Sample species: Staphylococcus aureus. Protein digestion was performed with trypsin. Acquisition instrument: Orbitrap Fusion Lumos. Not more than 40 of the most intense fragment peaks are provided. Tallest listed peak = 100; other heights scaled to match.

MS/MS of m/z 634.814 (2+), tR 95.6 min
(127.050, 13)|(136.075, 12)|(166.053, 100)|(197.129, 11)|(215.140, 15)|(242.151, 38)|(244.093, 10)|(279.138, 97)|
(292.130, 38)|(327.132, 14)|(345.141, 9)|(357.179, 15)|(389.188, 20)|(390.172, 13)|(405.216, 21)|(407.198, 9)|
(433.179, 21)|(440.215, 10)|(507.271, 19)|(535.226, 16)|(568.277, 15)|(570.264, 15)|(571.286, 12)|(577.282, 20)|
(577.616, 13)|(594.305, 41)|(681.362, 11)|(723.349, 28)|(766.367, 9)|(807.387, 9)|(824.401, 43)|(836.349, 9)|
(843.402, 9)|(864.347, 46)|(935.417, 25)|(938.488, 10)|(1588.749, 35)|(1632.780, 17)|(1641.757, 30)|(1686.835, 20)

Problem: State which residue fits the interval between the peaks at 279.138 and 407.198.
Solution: For a gap of 128.060, the match is glutamine (Q), with residue mass 128.059.

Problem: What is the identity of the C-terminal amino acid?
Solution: Methionine (M).

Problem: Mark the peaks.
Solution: 166.053 y1; 279.138 y2; 407.198 y3; 570.264 y4; 242.151 b3; 215.140 y2-CH4SO; 389.188 y3-H2O; 390.172 y3-NH3; 568.277 b6-H2O; 681.362 b7-H2O; 327.132 internal QDT-H2O; 345.141 internal QDT; 357.179 internal LQD; 405.216 internal IYQ; 136.075 imm Y

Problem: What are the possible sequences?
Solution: GALQDTIYQLM[Oxidation]
Match probability: 99%

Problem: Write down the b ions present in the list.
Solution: b3.

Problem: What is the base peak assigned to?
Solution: For m/z 166.053, the assignment is y1: the last residue (M), charge 1+.

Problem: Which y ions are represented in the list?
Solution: y1, y2, y3 and y4.

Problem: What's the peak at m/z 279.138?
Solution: mz=279.138; ion=y2; description=the last 2 residues (LM), charge 1+